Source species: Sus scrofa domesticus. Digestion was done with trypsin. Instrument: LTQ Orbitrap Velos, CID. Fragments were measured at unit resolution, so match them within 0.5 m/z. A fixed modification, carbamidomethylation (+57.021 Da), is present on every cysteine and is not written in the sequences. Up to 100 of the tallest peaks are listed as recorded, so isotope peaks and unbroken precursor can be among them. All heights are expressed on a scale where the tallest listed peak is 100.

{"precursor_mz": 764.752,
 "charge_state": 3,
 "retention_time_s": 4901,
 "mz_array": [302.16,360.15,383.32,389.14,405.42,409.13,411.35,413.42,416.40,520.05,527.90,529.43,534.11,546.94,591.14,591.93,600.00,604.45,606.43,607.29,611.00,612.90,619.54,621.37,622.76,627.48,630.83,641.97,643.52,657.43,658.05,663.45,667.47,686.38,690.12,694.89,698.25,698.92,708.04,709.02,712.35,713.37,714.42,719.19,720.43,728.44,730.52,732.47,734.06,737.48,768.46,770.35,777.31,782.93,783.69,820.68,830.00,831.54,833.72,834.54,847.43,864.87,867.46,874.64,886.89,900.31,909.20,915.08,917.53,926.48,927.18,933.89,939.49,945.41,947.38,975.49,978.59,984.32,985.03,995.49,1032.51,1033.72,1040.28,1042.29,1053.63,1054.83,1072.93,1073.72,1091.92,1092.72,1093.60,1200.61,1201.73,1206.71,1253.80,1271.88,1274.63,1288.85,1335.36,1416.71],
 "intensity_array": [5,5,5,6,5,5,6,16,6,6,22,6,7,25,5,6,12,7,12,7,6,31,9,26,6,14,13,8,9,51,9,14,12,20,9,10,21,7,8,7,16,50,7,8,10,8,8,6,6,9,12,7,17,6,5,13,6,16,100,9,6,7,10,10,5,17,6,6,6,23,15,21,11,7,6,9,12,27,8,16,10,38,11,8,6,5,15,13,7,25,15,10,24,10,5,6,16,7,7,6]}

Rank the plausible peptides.
LLVDSVLQGFKPQVFPDAYR [0.99]

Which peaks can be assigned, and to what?
409.13 -> y3; 527.90 -> b10-H2O(2+); 546.94 -> y9(2+); 611.00 -> y10(2+); 621.37 -> y5; 627.48 -> b6; 713.37 -> b13(2+) or y12(2+); 768.46 -> y6; 777.31 -> y13(2+); 833.72 -> y14(2+); 867.46 -> y7; 926.48 -> y16(2+); 984.32 -> y17(2+); 995.49 -> y8; 1033.72 -> y18(2+); 1092.72 -> y9; 1093.60 -> y9 13C; 1200.61 -> b11